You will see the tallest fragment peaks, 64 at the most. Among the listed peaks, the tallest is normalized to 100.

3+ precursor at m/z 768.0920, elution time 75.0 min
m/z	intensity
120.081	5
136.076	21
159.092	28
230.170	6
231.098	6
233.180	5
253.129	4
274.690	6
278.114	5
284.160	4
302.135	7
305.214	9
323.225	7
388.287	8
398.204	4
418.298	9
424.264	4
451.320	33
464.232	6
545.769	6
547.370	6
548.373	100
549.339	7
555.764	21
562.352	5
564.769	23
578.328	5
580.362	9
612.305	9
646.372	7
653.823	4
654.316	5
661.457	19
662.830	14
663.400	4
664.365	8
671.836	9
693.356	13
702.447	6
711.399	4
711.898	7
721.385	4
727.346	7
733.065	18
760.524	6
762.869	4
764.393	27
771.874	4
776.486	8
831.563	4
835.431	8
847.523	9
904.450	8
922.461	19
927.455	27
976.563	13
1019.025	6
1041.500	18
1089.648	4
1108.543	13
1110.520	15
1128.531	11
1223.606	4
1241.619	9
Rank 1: (tmtpro)-C(cam)LDAYNSLTEAVLPK(tmtpro) - 0.98
Mods: a TMTpro tag on the N-terminus, carbamidomethylation on C1 and a TMTpro tag on K15 | Molecular formula: C90[13C]14H170N20[15N]4O31S | Cleavages seen: 12 of 14 | Source protein: Protein NipSnap homolog 1 (Nipsnap1, O55125) | Residues: 83-97 | Precursor neutral mass: 2301.254 Da
Peak identities: 136.076 is immonium Y | 231.098 is int(TE) | 274.690 is y2(2+) | 278.114 is int(YN) | 302.135 is int(TEA) | 305.214 is cleaved tag | 451.320 is y1 | 548.373 is y2 | 578.328 is b2 | 661.457 is y3 | 693.356 is b3 | 760.524 is y4 | 764.393 is b4 | 831.563 is y5 | 927.455 is b5 | 1041.500 is b6 | 1110.520 is b7-H2O | 1128.531 is b7 | 1223.606 is b8-H2O | 1241.619 is b8

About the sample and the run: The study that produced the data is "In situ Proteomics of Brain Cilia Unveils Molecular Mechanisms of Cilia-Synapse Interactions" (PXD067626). Sample origin: Mus musculus. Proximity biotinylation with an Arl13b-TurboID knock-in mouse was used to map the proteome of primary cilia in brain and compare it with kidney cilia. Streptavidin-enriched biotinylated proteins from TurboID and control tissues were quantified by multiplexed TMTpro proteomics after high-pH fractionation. Protein cleavage by trypsin. Dissociation method: HCD.